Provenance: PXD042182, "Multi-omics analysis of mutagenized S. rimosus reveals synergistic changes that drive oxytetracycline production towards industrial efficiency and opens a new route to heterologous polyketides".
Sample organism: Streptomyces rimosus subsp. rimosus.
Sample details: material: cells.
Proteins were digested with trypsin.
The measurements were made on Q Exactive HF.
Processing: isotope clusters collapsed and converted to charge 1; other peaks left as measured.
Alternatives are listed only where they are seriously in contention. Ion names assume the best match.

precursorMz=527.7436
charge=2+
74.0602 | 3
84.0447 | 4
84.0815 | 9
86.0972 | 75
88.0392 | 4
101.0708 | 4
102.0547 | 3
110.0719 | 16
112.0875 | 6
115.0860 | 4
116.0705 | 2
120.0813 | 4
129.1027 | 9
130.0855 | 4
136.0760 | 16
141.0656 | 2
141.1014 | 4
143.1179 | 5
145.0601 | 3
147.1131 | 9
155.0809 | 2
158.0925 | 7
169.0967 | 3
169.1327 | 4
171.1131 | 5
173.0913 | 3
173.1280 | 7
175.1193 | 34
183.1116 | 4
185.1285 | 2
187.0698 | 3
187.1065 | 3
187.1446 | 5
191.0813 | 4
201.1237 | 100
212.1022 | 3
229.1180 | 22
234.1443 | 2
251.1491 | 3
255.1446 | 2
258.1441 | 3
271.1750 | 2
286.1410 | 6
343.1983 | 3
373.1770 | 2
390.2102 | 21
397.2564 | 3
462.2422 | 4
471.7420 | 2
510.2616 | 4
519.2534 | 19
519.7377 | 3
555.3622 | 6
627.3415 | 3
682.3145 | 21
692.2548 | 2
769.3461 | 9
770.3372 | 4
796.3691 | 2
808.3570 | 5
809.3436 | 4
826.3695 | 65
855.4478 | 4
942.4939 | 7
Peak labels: y_1 175.1193, y_4 390.2102, y_5 519.2534, y_6 682.3145, y_7 769.3461, y_8 826.3695, b_2 229.1180, b_3 286.1410, b_4 373.1770, b_8 809.3436, y_1-NH3 158.0925, y_8-H2O 808.3570, a_1 88.0392, a_2 201.1237, a_3 258.1441, internal-LG-CO 143.1179, internal-GS 145.0601, internal-LG 171.1131, internal-EG 187.0698, immonium E-H2O 84.0447, immonium L/I 86.0972, immonium E 102.0547, immonium R-NH3 112.0875, immonium Y 136.0760
Peptide call: DLGSYEGSAR
Assignment confidence: 0.99
Alternatives: none in contention
Molecular formula: C43H67N13O18
Calculated mass: 1053.4727 Da
Precursor mass error: -0.1 ppm
Cleavages seen: 7 of 9
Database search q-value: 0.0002
Protein match: Aminopeptidase N (pepN1, A0ABY3YV62)
Residues: 246-255
Species: Streptomyces rimosus
Neutral mass: 1053.473 Da